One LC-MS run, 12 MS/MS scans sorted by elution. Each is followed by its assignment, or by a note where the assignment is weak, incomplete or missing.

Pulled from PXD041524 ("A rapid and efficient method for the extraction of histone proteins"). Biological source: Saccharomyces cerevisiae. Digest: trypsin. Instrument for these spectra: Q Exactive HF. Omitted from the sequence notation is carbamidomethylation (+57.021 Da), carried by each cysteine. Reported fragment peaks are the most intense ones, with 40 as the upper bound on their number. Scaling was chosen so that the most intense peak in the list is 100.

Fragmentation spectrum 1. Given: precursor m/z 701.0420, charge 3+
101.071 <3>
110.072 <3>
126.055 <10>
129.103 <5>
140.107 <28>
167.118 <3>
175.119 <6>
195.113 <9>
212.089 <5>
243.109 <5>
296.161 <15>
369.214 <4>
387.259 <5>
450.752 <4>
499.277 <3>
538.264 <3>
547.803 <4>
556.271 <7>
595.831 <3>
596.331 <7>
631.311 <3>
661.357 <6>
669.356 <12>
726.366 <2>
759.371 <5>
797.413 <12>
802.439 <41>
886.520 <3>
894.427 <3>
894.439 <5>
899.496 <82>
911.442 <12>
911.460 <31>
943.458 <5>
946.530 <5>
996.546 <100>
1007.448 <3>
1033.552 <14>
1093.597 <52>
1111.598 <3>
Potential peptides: {"APTASQLQNPPPPPSTTK(prop)GR": "possible"}
What each peak is: 175.119 y1+ +R | 802.439 y7+ | 899.496 y8+ +P | 996.546 y9+ +P | 1093.597 y10+ +P | 595.831 y11++ +P | 556.271 b6+ | 669.356 b7+ +L | 797.413 b8+ +Q | 911.460 b9+ +N | 538.264 b6-H2O+ | 894.427 b9-NH3+ | 167.118 int. PP-CO | 195.113 int. PP | 243.109 int. QN | 101.071 imm(Q)

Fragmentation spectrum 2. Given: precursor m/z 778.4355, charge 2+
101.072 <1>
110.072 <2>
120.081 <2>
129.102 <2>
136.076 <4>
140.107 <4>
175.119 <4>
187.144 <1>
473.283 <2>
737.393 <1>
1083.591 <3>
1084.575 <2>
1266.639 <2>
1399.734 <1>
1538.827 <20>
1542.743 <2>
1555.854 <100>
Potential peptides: {"RGEAK(prop)TALAEVQAR": "unlikely"}
What each peak is: 175.119 y1+ +R | 473.283 y4+ +VQA | 1399.734 y13+ | 1083.591 b10+ | 1555.854 precursor+ | 101.072 imm(Q)

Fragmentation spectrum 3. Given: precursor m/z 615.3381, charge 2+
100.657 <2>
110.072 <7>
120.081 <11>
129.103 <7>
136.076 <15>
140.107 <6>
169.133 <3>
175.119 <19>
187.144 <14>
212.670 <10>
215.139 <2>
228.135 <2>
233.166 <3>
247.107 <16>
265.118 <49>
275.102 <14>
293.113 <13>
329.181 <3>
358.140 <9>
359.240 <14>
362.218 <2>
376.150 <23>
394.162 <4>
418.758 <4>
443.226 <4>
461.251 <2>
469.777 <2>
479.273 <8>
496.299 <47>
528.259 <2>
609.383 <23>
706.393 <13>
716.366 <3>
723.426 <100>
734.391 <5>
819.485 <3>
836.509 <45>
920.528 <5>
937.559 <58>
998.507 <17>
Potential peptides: {"EYTINLHK(prop)R": "probable"}
Calculated mass: 1228.6564 Da | Precursor error: +4.2 ppm | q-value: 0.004
What each peak is: 175.119 y1+ +R | 359.240 y2+ +K(prop) | 496.299 y3+ +H | 609.383 y4+ +L | 723.426 y5+ +N | 362.218 y5++ | 836.509 y6+ +I | 418.758 y6++ | 937.559 y7+ +T | 293.113 b2+ +EY | 394.162 b3+ +T | 479.273 y3-NH3+ | 706.393 y5-NH3+ | 819.485 y6-NH3+ | 920.528 y7-NH3+ | 275.102 b2-H2O+ | 376.150 b3-H2O+ | 716.366 b6-H2O+ | 265.118 a2+ | 187.144 int. TI-CO | 215.139 int. TI | 228.135 int. IN | 329.181 int. TIN | 110.072 imm(H) | 136.076 imm(Y)

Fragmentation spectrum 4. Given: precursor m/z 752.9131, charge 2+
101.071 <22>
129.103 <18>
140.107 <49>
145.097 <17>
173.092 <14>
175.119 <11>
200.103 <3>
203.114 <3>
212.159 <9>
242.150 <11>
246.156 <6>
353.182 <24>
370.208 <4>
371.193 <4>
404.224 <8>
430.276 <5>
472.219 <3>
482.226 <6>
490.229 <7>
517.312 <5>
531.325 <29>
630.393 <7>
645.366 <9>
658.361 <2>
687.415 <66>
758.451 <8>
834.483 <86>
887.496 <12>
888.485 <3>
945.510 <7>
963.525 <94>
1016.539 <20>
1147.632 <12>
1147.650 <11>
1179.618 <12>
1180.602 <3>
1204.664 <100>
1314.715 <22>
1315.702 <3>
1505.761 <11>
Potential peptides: {"TAQGK(prop)EFGVTK(prop)AR": "probable"}
Calculated mass: 1503.8045 Da | Precursor error: +4.7 ppm | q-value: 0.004
What each peak is: 175.119 y1+ +R | 246.156 y2+ +A | 430.276 y3+ +K(prop) | 531.325 y4+ +T | 630.393 y5+ +V | 687.415 y6+ +G | 834.483 y7+ +F | 963.525 y8+ +E | 1147.650 y9+ +K(prop) | 1204.664 y10+ +G | 173.092 b2+ +TA | 945.510 y8-H2O+ | 1314.715 y11-H2O+ | 1315.702 y11-NH3+ | 145.097 a2+ | 200.103 int. AQ | 242.150 int. GK(prop) | 353.182 int. GK(prop)E-H2O | 370.208 int. QGK(prop) | 371.193 int. GK(prop)E | 101.071 imm(Q)

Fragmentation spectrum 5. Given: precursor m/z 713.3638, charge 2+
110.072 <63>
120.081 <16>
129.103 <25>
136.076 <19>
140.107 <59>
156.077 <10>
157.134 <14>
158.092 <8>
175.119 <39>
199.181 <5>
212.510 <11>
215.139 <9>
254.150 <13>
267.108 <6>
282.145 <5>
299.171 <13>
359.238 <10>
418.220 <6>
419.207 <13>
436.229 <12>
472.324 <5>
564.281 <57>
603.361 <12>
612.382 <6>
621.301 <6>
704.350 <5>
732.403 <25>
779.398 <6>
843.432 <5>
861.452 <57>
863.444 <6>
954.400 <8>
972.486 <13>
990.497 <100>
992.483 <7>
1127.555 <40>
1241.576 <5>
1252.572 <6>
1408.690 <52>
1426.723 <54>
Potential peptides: {"K(prop)NHEEEMLALR": "likely", "(prop)-KNHEEEMLALR": "unlikely"}
Source protein: Keratin, type I cytoskeletal 16 (KRT16, P08779) | Residues: 253-263
What each peak is, taking the likeliest candidate: 175.119 y1+ +R | 359.238 y3+ +AL | 472.324 y4+ +L | 603.361 y5+ +M | 732.403 y6+ +E | 861.452 y7+ +E | 990.497 y8+ +E | 1127.555 y9+ +H | 564.281 y9++ | 1241.576 y10+ +N | 621.301 y10++ | 299.171 b2+ +K(prop)N | 436.229 b3+ +H | 954.400 b7+ | 158.092 y1-NH3+ | 843.432 y7-H2O+ | 972.486 y8-H2O+ | 282.145 b2-NH3+ | 418.220 b3-H2O+ | 419.207 b3-NH3+ | 157.134 a1+ | 704.350 precursor-H2O++ | 267.108 int. HE | 110.072 imm(H)

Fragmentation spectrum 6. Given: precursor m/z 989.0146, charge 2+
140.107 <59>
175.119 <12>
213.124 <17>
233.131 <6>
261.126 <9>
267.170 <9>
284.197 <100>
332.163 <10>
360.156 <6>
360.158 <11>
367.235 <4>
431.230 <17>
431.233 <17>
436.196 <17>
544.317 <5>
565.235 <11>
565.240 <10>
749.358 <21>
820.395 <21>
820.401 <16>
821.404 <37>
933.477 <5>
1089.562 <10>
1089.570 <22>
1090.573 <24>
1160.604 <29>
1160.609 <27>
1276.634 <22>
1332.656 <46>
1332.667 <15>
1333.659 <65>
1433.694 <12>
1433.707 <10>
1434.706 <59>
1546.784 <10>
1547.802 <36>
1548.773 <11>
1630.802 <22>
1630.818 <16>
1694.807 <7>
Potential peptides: {"VK(prop)M(ox)LTGDAVGIAK(prop)ETCR": "probable"}
Calculated mass: 1976.0071 Da | Precursor error: +3.8 ppm | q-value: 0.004 | Source protein: Plasma membrane ATPase 1 (PMA1, P05030) | Residues: 554-570
What each peak is: 175.119 y1+ +R | 436.196 y3+ +TC | 565.240 y4+ +E | 749.358 y5+ +K(prop) | 820.401 y6+ +A | 933.477 y7+ +I | 1089.570 y9+ +VG | 1160.609 y10+ +A | 1332.656 y12+ +GD | 1433.707 y13+ +T | 1546.784 y14+ +L | 284.197 b2+ +VK(prop) | 431.233 b3+ +M(ox) | 544.317 b4+ +L | 267.170 b2-NH3+ | 367.235 b3-CH4SO+ | 1090.573 y9+ isotope | 1333.659 y12+ isotope

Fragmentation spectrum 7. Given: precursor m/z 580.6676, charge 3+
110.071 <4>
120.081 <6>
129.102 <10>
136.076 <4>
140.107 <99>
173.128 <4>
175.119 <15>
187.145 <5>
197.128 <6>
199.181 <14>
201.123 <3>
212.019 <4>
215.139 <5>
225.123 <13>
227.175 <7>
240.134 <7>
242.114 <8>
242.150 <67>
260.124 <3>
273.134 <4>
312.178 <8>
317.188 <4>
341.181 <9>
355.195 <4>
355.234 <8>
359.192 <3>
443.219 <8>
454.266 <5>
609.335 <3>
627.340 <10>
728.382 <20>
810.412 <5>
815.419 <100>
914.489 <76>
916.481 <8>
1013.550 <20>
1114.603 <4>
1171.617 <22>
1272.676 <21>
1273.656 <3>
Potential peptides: {"GK(prop)ILTGTVVSTK(prop)MHR": "probable"}
Calculated mass: 1738.9764 Da | Precursor error: +2.6 ppm | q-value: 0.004 | Source protein: Small ribosomal subunit protein uS17A (RPS11A, P0CX47) | Residues: 68-82
What each peak is: 175.119 y1+ +R | 312.178 y2+ +H | 443.219 y3+ +M | 627.340 y4+ +K(prop) | 728.382 y5+ +T | 815.419 y6+ +S | 914.489 y7+ +V | 1013.550 y8+ +V | 1114.603 y9+ +T | 1171.617 y10+ +G | 1272.676 y11+ +T | 242.150 b2+ +GK(prop) | 355.234 b3+ +I | 225.123 b2-NH3+ | 173.128 int. TV-CO | 187.145 int. LT-CO | 197.128 int. LT-H2O | 199.181 int. IL-CO | 201.123 int. TV | 215.139 int. LT | 227.175 int. IL | 242.114 int. TGT-H2O | 260.124 int. TGT | 359.192 int. TGTV | 110.071 imm(H)

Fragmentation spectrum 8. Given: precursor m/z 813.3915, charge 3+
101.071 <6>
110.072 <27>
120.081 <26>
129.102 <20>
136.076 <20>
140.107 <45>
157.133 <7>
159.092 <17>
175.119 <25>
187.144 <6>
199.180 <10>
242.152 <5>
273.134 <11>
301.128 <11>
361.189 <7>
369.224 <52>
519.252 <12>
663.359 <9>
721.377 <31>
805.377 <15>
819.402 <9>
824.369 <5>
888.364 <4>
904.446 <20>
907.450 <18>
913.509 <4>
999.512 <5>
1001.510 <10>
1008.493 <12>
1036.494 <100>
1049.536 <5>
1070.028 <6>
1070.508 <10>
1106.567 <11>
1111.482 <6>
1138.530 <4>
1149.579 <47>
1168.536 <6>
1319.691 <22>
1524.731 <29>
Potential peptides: {"K(prop)RGEGHWEILGVMPCM(ox)DPPR at M+1": "unlikely"}
What each peak is: 175.119 y1+ +R | 369.224 y3+ +PP | 888.364 y7+ | 721.377 b6+ | 361.189 b6++ | 907.450 b7+ +W | 1036.494 b8+ +E | 1149.579 b9+ +I | 1319.691 b11+ +LG | 824.369 y7-CH4SO+ | 157.133 a1+ | 1008.493 a8+ | 110.072 imm(H) | 159.092 imm(W)

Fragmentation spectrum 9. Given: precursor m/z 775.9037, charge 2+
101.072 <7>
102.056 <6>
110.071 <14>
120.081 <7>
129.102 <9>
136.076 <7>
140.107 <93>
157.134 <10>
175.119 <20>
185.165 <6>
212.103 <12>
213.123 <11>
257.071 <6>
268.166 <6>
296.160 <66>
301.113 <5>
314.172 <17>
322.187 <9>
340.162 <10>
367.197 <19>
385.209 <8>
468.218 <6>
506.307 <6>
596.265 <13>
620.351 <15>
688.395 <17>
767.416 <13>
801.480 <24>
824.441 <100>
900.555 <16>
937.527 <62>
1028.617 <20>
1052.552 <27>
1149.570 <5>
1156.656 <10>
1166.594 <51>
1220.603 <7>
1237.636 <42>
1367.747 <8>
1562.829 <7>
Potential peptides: {"EK(prop)ANDIGFNK(prop)FR": "probable"}
Calculated mass: 1549.7889 Da | Precursor error: +2.5 ppm | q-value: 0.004 | Source protein: Small ribosomal subunit protein uS14A (RPS29A, P41057) | Residues: 45-56
What each peak is: 175.119 y1+ +R | 322.187 y2+ +F | 506.307 y3+ +K(prop) | 620.351 y4+ +N | 767.416 y5+ +F | 824.441 y6+ +G | 937.527 y7+ +I | 1052.552 y8+ +D | 1166.594 y9+ +N | 1237.636 y10+ +A | 314.172 b2+ +EK(prop) | 385.209 b3+ +A | 1149.570 y9-NH3+ | 1220.603 y10-NH3+ | 296.160 b2-H2O+ | 367.197 b3-H2O+ | 596.265 b5-H2O+ | 102.056 a1+ | 301.113 int. AND | 120.081 imm(F)

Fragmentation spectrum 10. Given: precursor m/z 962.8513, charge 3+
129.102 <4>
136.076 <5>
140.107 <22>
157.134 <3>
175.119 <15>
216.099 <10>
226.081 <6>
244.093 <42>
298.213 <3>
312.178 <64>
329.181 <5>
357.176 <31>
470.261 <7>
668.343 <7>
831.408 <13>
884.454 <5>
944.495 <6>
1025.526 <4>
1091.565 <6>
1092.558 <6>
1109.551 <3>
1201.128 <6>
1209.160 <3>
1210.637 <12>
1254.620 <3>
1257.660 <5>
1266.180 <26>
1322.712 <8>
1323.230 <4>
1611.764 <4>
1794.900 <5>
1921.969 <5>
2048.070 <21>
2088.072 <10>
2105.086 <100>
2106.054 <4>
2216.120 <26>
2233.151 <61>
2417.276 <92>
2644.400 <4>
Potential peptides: {"NELIK(prop)QGPK(prop)RPTSAYFLYLQDHR": "probable"}
Calculated mass: 2885.5188 Da | Precursor error: +4.6 ppm | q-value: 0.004 | Source protein: ARS-binding factor 2, mitochondrial (ABF2, Q02486) | Residues: 36-58
What each peak is: 175.119 y1+ +R | 312.178 y2+ +H | 668.343 y5+ +LQD | 831.408 y6+ +Y | 944.495 y7+ +L | 1091.565 y8+ +F | 1254.620 y9+ +Y | 2048.070 y16+ | 2105.086 y17+ +G | 2233.151 y18+ +Q | 2417.276 y19+ +K(prop) | 244.093 b2+ +NE | 357.176 b3+ +L | 470.261 b4+ +I | 2088.072 y17-NH3+ | 2216.120 y18-NH3+ | 226.081 b2-H2O+ | 216.099 a2+ | 329.181 a3+ | 298.213 int. IK(prop) | 136.076 imm(Y)

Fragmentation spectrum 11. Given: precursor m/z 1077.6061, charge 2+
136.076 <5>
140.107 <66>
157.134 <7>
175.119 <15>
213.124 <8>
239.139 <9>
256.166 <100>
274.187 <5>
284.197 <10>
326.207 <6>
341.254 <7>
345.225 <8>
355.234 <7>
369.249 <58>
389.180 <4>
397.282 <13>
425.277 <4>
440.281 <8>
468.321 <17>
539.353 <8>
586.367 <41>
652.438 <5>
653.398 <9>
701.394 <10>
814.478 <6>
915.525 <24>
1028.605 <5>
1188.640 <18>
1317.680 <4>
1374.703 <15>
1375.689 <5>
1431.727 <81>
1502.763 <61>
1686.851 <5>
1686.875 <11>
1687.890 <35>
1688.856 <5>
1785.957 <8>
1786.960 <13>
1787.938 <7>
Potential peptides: {"AK(prop)IVK(prop)AGGECITLDQLAVR": "probable"}
Calculated mass: 2153.1878 Da | Precursor error: +4.6 ppm | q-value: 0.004 | Source protein: Large ribosomal subunit protein eL18B (RPL18B, P0CX50) | Residues: 112-130
What each peak is: 175.119 y1+ +R | 274.187 y2+ +V | 345.225 y3+ +A | 586.367 y5+ +QL | 701.394 y6+ +D | 814.478 y7+ +L | 915.525 y8+ +T | 1028.605 y9+ +I | 1188.640 y10+ +C | 1317.680 y11+ +E | 1374.703 y12+ +G | 1431.727 y13+ +G | 1502.763 y14+ +A | 1686.875 y15+ +K(prop) | 1785.957 y16+ +V | 256.166 b2+ +AK(prop) | 369.249 b3+ +I | 468.321 b4+ +V | 652.438 b5+ +K(prop) | 239.139 b2-NH3+ | 341.254 a3+ | 284.197 int. VK(prop) | 355.234 int. VK(prop)A | 397.282 int. K(prop)IV | 1786.960 y16+ isotope

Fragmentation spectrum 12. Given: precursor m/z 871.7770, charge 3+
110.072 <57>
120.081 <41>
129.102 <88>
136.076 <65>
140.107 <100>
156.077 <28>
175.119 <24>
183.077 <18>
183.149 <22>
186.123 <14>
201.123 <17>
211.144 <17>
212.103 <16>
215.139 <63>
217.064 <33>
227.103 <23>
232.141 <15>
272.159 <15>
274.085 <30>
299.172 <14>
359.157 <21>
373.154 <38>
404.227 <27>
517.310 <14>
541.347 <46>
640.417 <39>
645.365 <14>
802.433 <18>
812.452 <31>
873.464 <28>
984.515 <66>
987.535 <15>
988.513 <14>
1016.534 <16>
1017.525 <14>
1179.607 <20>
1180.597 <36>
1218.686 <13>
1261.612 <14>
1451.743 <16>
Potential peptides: {"SK(prop)AEAESLYQSK(prop)YEELQITAGR": "possible"}
What each peak is: 175.119 y1+ +R | 232.141 y2+ +G | 404.227 y4+ +TA | 517.310 y5+ +I | 645.365 y6+ +Q | 1016.534 y9+ +EEL | 1179.607 y10+ +Y | 272.159 b2+ +SK(prop) | 136.076 imm(Y)